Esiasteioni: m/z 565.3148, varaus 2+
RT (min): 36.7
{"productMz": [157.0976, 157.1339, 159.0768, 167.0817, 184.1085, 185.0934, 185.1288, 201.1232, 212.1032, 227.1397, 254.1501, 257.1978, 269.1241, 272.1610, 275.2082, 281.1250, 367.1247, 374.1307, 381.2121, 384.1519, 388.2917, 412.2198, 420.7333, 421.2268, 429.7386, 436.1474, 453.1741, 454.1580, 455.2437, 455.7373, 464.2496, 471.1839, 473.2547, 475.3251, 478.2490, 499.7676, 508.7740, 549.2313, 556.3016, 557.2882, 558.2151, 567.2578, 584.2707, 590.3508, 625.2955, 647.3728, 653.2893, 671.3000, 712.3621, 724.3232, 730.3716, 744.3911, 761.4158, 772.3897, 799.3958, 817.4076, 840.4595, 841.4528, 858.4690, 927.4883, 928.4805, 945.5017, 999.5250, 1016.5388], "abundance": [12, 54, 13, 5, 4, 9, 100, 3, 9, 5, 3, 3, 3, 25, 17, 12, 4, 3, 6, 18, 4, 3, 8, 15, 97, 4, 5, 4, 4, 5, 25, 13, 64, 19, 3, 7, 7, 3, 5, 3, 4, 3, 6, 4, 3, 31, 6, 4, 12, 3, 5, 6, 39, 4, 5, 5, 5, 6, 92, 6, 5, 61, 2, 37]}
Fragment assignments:
y2: 275.2082
y3: 388.2917
y4: 475.3251
y5: 590.3508
y6: 647.3728
y7: 761.4158
y7^2: 381.2121
y8: 858.4690
y8^2: 429.7386
y9: 945.5017
y9^2: 473.2547
y10: 1016.5388
y10^2: 508.7740
b2: 185.1288
b3: 272.1610
y2-H2O: 257.1978
y7-NH3: 744.3911
y8-H2O: 840.4595
y8-H2O^2: 420.7333
y8-NH3^2: 421.2268
y9-H2O: 927.4883
y9-NH3: 928.4805
y9-H2O^2: 464.2496
y10-H2O^2: 499.7676
b3-H2O: 254.1501
b8-H2O: 724.3232
a2: 157.1339
SP-CO internal: 157.0976
AS internal: 159.0768
SP-H2O internal: 167.0817
PN-CO internal: 184.1085
SP internal: 185.0934
SI internal: 201.1232
PN internal: 212.1032
PNG internal: 269.1241
NGDS internal: 374.1307
PNGD internal: 384.1519
PNGDS internal: 471.1839
PNGDSI internal: 584.2707
Peptide call: IASPNGDSIKK 99%
PTMs: none | Theoretical neutral mass: 1128.6139 Da | Error: +1.0 ppm | Matched intensity: 88% | Source protein: Polyribonucleotide nucleotidyltransferase (pnp, Q5LN23) | Position in protein: 600-610 | Organism: Ruegeria pomeroyi | Residues the ladder does not order: none

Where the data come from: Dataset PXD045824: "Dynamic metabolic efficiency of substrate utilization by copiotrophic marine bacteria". Species in the dataset: Alteromonas macleodii and Ruegeria pomeroyi DSS-3. Sample conditions: strain: DSS-3; material: cells; medium: acetate. Digestion was done with trypsin. Instrument: Orbitrap Fusion.